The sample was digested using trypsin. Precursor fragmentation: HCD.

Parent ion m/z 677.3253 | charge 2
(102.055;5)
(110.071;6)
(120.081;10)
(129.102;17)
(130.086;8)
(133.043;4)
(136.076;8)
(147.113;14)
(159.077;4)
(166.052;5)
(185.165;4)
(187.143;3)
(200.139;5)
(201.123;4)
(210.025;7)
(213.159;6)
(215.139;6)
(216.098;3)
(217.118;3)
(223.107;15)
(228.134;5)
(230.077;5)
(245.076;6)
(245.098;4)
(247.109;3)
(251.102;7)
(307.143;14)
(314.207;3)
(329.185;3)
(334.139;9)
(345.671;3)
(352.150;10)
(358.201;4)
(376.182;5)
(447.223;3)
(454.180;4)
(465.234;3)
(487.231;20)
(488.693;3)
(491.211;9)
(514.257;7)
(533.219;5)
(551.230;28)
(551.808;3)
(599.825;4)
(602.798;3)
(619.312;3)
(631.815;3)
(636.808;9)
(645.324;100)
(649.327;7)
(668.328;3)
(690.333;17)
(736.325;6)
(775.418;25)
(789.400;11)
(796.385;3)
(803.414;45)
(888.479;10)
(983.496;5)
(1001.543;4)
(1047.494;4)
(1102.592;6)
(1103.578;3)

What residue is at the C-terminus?
Residue: lysine (K).

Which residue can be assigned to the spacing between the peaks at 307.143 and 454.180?
The two peaks differ by 147.037; this matches methionine (M) with oxidation, residue mass 147.035.

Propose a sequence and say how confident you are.
SARNFNLPM(+15.99)C(+57.02)K, 0.99

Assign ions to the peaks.
645.324 prec-CH4SO++
803.414 b7
551.230 y4
775.418 a7
487.231 y4-CH4SO
129.102 y1-H2O
690.333 b6
147.113 y1
307.143 y2
120.081 imm. F
130.086 y1-NH3
533.219 y4-H2O
133.043 imm. C(cam)
159.077 b2
1047.494 b9
454.180 y3
668.328 prec-H2O++
345.671 b6++

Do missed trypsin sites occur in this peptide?
Yes; the enzyme missed 1, after R3.

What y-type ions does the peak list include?
y1, y2, y3 and y4.

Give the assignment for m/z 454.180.
m/z 454.180 is assigned as y3, that is, the last 3 residues (MCK), charge 1+.